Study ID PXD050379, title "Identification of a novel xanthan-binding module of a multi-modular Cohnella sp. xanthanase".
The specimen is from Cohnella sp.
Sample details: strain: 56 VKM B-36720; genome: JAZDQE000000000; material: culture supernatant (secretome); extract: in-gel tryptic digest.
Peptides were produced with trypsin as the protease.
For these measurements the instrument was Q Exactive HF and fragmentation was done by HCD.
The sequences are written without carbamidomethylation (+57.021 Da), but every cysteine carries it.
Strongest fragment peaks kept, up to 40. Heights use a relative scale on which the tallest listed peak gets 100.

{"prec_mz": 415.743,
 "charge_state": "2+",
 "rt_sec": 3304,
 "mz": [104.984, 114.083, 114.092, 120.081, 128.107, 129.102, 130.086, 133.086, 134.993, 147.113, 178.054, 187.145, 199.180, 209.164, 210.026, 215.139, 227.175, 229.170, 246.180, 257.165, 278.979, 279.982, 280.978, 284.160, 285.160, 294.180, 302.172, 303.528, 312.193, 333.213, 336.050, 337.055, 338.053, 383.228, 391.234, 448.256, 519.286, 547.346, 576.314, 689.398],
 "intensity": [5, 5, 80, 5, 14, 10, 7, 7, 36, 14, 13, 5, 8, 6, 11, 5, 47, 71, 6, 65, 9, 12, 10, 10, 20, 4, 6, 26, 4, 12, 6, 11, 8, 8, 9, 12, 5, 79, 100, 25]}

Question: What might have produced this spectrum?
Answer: [+42.0106]-VLGAGPFK
Confidence: fairly confident, 90%

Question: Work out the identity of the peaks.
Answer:
114.092,a(1)+
120.081,imm(F)
129.102,y(1)-H2O+
130.086,y(1)-NH3+
147.113,y(1)+
227.175,a(2)+
294.180,y(2)+
312.193,b(3)+
383.228,b(4)+
391.234,y(3)+
448.256,y(4)+
519.286,y(5)+
576.314,y(6)+
689.398,y(7)+